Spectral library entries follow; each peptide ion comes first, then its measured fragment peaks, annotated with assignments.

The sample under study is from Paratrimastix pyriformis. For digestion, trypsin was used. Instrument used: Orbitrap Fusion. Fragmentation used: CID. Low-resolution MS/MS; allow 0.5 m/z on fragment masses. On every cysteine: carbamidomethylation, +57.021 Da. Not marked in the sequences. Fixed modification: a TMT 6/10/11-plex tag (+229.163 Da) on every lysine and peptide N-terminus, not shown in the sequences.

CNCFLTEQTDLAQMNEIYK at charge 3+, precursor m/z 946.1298
1684.8/5,1683.8/13,1682.9/12 y12 or b12,1612.8/11 b11 13C
1611.8/12 b11,1499.7/6 b10 13C,1498.7/6 b10,1383.7/6 b9
1283.6/5 b8 13C,1282.6/8 b8,1231.7/57,1226.8/7 y8 13C
1225.7/12 y8,1222.6/6,1208.8/5,1156.9/6
1155.6/25 y7 13C,1154.6/39 y7,1150.1/62,1141.3/26
1137.5/6,1093.4/100 b16++,1084.7/12,1028.7/7
1027.7/15 y6 13C,1026.5/37 y6,1025.5/14 b6,1009.4/6 y6-NH3
972.0/53,971.3/25 b14++,934.7/13,925.5/13 b5 13C
924.4/30 b5,906.2/8,897.0/29 b13-H2O++,895.5/45 y5
878.6/7,842.4/28,841.8/19 b12++ or y12++,833.1/10 b12-H2O++ or y12-H2O++
811.3/9 b4,806.6/37 b11++,797.4/8 b11-H2O++,782.3/5 y4 13C
781.4/14 y4,750.4/14,749.6/11 b10++,741.1/18 b10-H2O++
692.6/17 b9++,688.2/6,683.5/7 b9-H2O++,670.2/5 y9++
664.5/7,653.4/10 y3 13C,652.4/31 y3,577.5/5
568.9/7,540.3/15 y2 13C,539.3/71 y2,538.7/8
521.4/5 y2-H2O,504.4/5,377.3/6 y1 13C,376.3/36 y1
Confidence in the match: 99%